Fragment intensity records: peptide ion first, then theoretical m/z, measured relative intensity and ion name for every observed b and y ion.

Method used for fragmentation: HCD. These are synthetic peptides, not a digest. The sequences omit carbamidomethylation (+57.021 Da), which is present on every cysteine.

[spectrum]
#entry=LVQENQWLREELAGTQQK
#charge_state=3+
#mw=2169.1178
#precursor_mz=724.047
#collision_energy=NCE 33
	147.113;0.32 <y1>
	213.160;0.41 <b2>
	275.171;0.26 <y2>
	341.218;0.14 <b3>
	504.278;0.16 <y4>
	561.299;0.46 <y5>
	580.307;0.17 <y10^2>
	632.336;0.29 <y6>
	636.849;0.23 <y11^2>
	729.889;0.21 <y12^2>
	745.420;0.22 <y7>
	793.918;0.15 <y13^2>
	850.939;0.51 <y14^2>
	898.442;0.06 <b7>
	915.461;0.64 <y15^2>
	979.490;1.00 <y16^2>
	1272.691;0.05 <y11>

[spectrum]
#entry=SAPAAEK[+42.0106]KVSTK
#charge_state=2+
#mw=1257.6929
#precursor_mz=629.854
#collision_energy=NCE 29
	147.113;0.01 <y1>
	159.076;0.02 <b2>
	248.160;0.01 <y2>
	256.129;0.02 <b3>
	327.166;0.01 <b4>
	335.193;0.03 <y3>
	434.261;0.02 <y4>
	466.774;0.02 <y8^2>
	502.293;0.02 <y9^2>
	550.819;1.00 <y10^2>
	562.356;0.02 <y5>
	586.338;0.03 <y11^2>
	732.461;0.03 <y6>
	861.504;0.04 <y7>
	924.515;0.01 <b9>
	932.541;0.07 <y8>
	1003.578;0.04 <y9>
	1100.631;0.05 <y10>

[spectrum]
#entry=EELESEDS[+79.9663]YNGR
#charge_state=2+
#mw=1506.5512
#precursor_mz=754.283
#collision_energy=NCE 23
	232.140;0.12 <y2>
	259.092;0.36 <b2>
	346.183;0.10 <y3>
	372.177;0.17 <b3>
	501.219;0.23 <b4>
	568.698;0.10 <y9^2>
	588.251;0.10 <b5>
	625.240;0.42 <y10^2>
	676.245;0.12 <y5>
	791.272;0.27 <y6>
	920.315;0.16 <y7>
	1007.347;1.00 <y8>
	1136.389;0.27 <y9>
	1249.473;0.21 <y10>

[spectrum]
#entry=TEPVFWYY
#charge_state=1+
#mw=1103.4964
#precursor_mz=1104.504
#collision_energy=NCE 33
	231.098;0.72 <b2>
	328.150;0.62 <b3>
	345.145;1.00 <y2>
	427.219;0.76 <b4>
	531.224;0.20 <y3>
	574.287;0.53 <b5>
	760.366;0.50 <b6>
	874.413;0.34 <y6>
	923.430;0.24 <b7>

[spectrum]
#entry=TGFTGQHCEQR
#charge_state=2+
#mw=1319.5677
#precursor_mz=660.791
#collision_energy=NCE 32
	159.076;0.17 <b2>
	175.119;0.17 <y1>
	303.178;0.46 <y2>
	306.145;0.29 <b3>
	365.158;0.15 <y5^2>
	407.193;0.12 <b4>
	429.188;0.02 <y6^2>
	432.220;0.15 <y3>
	457.698;0.30 <y7^2>
	464.214;0.04 <b5>
	508.222;0.81 <y8^2>
	581.757;0.51 <y9^2>
	592.251;0.64 <y4>
	610.267;0.39 <y10^2>
	729.310;1.00 <y5>
	857.368;0.25 <y6>
	889.362;0.04 <b8>
	914.390;0.92 <y7>
	1015.437;0.64 <y8>
	1018.405;0.10 <b9>
	1146.463;0.06 <b10>
	1162.506;0.08 <y9>
	1219.527;0.02 <y10>

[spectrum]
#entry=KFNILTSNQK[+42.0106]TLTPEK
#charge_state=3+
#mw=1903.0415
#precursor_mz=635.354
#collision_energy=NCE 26
	147.113;0.10 <y1>
	276.155;0.02 <y2>
	359.218;0.03 <b6^2>
	373.208;0.84 <y3>
	390.214;0.03 <b3>
	429.750;0.11 <y7^2>
	459.756;0.04 <b8^2>
	474.256;0.50 <y4>
	493.779;0.12 <y8^2>
	503.298;0.25 <b4>
	523.785;0.06 <b9^2>
	550.801;0.07 <y9^2>
	587.340;0.25 <y5>
	594.317;0.02 <y10^2>
	608.838;0.25 <b10^2>
	616.382;0.30 <b5>
	644.841;0.05 <y11^2>
	659.362;0.11 <b11^2>
	688.388;1.00 <y6>
	701.383;0.09 <y12^2>
	717.429;0.22 <b6>
	757.925;0.10 <y13^2>
	766.428;0.11 <b13^2>
	804.461;0.09 <b7>
	858.493;0.48 <y7>
	918.504;0.14 <b8>
	986.552;0.11 <y8>
	1046.563;0.24 <b9>
	1100.595;0.05 <y9>
	1187.627;0.03 <y10>
	1216.668;0.04 <b10>

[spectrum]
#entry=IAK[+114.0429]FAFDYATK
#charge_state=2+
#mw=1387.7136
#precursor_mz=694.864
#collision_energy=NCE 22
	147.113;0.05 <y1>
	185.128;0.05 <b2>
	248.160;0.06 <y2>
	319.198;0.04 <y3>
	427.266;0.50 <b3>
	482.261;0.12 <y4>
	574.335;0.18 <b4>
	597.288;0.09 <y5>
	602.803;1.00 <y9^2>
	638.322;0.42 <y10^2>
	645.372;0.11 <b5>
	744.356;0.15 <y6>
	792.440;0.06 <b6>
	815.393;0.32 <y7>
	907.467;0.07 <b7>
	962.462;0.68 <y8>
	1070.531;0.03 <b8>
	1141.568;0.05 <b9>
	1204.600;0.12 <y9>
	1242.615;0.06 <b10>
	1275.637;0.03 <y10>

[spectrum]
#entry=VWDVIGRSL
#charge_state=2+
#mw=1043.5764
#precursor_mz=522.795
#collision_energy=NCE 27
	132.102;0.01 <y1>
	219.134;0.02 <y2>
	286.155;0.32 <b2>
	375.235;0.01 <y3>
	401.182;0.31 <b3>
	432.257;0.27 <y4>
	473.261;0.07 <y8^2>
	500.250;0.08 <b4>
	545.341;0.36 <y5>
	613.334;0.02 <b5>
	644.409;0.22 <y6>
	759.436;1.00 <y7>
	826.457;0.02 <b7>
	945.515;0.10 <y8>

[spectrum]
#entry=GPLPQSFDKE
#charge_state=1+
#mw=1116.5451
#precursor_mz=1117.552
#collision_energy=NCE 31
	155.081;0.03 <b2>
	268.166;0.05 <b3>
	276.155;0.03 <y2>
	365.218;0.03 <b4>
	391.182;0.04 <y3>
	493.277;0.05 <b5>
	538.251;0.04 <y4>
	580.309;0.05 <b6>
	625.283;0.20 <y5>
	727.377;0.07 <b7>
	753.341;0.02 <y6>
	842.404;0.08 <b8>
	850.394;1.00 <y7>
	963.478;0.05 <y8>
	970.499;0.09 <b9>
	1060.531;0.02 <y9>

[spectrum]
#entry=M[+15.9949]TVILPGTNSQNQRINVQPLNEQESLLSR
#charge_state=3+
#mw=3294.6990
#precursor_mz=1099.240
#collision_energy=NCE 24
	249.090;0.17 <b2>
	348.159;0.22 <b3>
	461.243;0.28 <b4>
	574.327;0.12 <b5>
	643.341;0.01 <y11^2>
	1234.136;0.03 <y21^2>
	1285.675;0.07 <y11>
	1313.171;0.04 <y23^2>
	1361.697;1.00 <y24^2>
	1418.239;0.22 <y25^2>
	1474.781;0.15 <y26^2>
	1524.315;0.03 <y27^2>

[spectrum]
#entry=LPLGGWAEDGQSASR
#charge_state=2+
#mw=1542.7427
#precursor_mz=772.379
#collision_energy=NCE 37
	175.119;0.14 <y1>
	211.144;0.70 <b2>
	262.151;0.06 <y2>
	324.228;0.03 <b3>
	333.188;0.06 <y3>
	381.250;0.08 <b4>
	420.220;0.09 <y4>
	438.271;0.03 <b5>
	548.279;0.03 <y5>
	605.300;1.00 <y6>
	624.350;0.02 <b6>
	695.388;0.02 <b7>
	715.837;0.13 <y14^2>
	720.327;0.33 <y7>
	849.370;0.36 <y8>
	920.407;0.65 <y9>
	1106.486;0.20 <y10>
	1163.508;0.25 <y11>
	1220.529;0.94 <y12>
	1333.613;0.42 <y13>
	1430.666;0.05 <y14>